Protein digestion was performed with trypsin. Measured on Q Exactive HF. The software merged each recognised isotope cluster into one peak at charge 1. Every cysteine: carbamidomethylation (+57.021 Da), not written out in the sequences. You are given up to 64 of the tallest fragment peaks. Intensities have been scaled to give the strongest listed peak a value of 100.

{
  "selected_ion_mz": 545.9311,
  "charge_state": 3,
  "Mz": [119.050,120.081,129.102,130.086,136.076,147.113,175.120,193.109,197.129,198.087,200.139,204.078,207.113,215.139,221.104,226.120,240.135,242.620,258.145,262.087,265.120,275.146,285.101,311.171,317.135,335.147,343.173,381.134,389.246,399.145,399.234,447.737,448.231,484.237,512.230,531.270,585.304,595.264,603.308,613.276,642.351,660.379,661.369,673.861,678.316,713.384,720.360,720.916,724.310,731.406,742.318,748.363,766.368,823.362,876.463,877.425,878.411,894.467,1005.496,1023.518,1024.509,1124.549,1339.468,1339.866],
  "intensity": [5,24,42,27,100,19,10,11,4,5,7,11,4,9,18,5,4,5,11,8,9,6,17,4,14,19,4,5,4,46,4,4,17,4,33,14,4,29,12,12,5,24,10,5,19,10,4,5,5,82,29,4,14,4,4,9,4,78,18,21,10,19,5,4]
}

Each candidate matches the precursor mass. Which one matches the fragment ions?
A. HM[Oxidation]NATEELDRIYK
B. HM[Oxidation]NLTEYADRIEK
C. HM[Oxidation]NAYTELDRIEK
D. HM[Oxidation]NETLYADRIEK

Answer: B
Series b and y, matched ions: 3 for A, 11 for B, 5 for C and 9 for D.

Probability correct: 0.99
Fragment ions:
136.076  imm. Y
731.406  y(6)
894.467  y(7)
399.145  b(3)
129.102  y(1)-H2O
512.230  b(4)
595.264  b(5)-H2O
742.318  b(6)
130.086  y(1)-NH3
1023.518  y(8)
335.147  b(3)-CH4SO
147.113  y(1)
678.316  b(6)-CH4SO
1124.549  y(9)
1005.496  y(8)-H2O
221.104  b(2)-CH4SO
448.231  b(4)-CH4SO
285.101  b(2)
613.276  b(5)
258.145  y(2)-H2O
215.139  int. LT
262.087  int. M[Oxidation]N
381.134  b(3)-H2O
724.310  b(6)-H2O
642.351  y(5)-H2O
876.463  y(7)-H2O
343.173  int. ADR
399.234  int. RIE
484.237  a(4)
447.737  y(7)^2+
197.129  int. LT-H2O